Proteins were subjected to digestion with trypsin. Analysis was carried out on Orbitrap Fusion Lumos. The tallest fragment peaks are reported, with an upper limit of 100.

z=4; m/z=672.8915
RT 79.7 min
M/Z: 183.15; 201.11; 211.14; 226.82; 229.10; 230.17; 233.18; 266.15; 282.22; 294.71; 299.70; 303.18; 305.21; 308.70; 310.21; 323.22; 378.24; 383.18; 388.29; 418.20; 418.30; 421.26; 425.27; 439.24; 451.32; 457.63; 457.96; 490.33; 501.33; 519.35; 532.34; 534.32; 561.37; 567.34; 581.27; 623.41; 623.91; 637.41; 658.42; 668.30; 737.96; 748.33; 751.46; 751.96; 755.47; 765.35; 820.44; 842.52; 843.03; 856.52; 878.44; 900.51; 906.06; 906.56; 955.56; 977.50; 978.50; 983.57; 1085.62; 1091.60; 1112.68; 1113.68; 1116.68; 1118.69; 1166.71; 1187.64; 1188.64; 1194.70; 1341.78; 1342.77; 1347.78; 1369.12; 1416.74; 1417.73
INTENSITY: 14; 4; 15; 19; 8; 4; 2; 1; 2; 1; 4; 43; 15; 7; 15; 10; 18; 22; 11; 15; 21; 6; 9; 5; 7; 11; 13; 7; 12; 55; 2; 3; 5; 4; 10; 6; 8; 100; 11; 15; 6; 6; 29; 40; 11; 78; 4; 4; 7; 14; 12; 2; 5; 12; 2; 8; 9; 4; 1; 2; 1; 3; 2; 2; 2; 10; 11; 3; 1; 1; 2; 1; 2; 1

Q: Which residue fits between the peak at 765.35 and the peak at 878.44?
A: Difference 113.09, in line with leucine or isoleucine (L/I) (residue mass 113.08).

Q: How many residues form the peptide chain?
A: Number of residues: 20.

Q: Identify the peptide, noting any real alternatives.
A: [TMTpro]-LTPPAGK[TMTpro]PMPIVIPSYN[Deamidated]GAR - firm, 99%

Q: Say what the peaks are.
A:
- internal-PI-CO, 183.15
- internal-PM-CO, 201.11
- internal-PI, 211.14
- internal-PM, 229.10
- internal-PPA, 266.15
- y_3, 303.18
- whole tag, 305.21
- internal-PIV, 310.21
- y_7^2, 383.18
- y_4, 418.20
- b_1, 418.30
- internal-PMPI, 439.24
- internal-GK[TMTpro], 490.33
- b_2-H2O, 501.33
- b_2, 519.35
- internal-AGK[TMTpro], 561.37
- y_5, 581.27
- b_7^2, 637.41
- internal-PAGK[TMTpro], 658.42
- y_6, 668.30
- y_7-NH3, 748.33
- b_9^2, 751.46
- b_9^2 iso1, 751.96
- internal-PPAGK[TMTpro], 755.47
- y_7, 765.35
- b_11^2, 856.52
- y_8, 878.44
- b_12^2, 906.06
- y_9, 977.50
- y_9 iso1, 978.50
- y_11, 1187.64
- y_11 iso1, 1188.64

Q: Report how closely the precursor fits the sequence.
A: The expected m/z is 672.8905, making the error +1.5 ppm.

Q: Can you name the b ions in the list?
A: b1, b2, b7, b9, b11 and b12.

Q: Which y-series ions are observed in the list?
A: y3, y4, y5, y6, y7, y8, y9 and y11.